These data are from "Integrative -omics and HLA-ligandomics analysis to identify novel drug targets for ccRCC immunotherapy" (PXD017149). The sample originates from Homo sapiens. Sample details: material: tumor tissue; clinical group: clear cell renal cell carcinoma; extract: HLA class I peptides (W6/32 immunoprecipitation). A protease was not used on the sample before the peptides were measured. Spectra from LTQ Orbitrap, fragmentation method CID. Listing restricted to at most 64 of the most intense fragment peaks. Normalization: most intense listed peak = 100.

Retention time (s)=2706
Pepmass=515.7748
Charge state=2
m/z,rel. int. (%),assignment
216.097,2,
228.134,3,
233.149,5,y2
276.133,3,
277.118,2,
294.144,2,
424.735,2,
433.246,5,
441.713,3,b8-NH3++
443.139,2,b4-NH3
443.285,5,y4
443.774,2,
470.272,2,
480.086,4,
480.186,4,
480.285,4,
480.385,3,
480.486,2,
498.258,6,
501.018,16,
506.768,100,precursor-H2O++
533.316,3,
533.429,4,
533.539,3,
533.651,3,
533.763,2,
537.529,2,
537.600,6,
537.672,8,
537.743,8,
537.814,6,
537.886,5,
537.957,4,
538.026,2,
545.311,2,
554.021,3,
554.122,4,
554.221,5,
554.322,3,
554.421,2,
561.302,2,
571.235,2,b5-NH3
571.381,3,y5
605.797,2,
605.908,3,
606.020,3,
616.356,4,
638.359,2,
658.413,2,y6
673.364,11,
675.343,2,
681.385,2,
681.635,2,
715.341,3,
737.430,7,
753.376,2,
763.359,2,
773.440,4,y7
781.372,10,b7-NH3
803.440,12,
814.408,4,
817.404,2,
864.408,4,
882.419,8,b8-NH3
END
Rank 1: QEDSKPITL (almost certain)
PTMs: none
Molecular formula: C44H75N11O17
Explained intensity: 41%
Cleavages seen: 5 of 8
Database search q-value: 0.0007
Protein: Nuclear factor 1 C-type (NFIC, P08651)
Position in protein: 203-211
Species: Homo sapiens
Neutral mass: 1029.535 Da
Order taken from the database: Q1-E2, P6-I7, T8-L9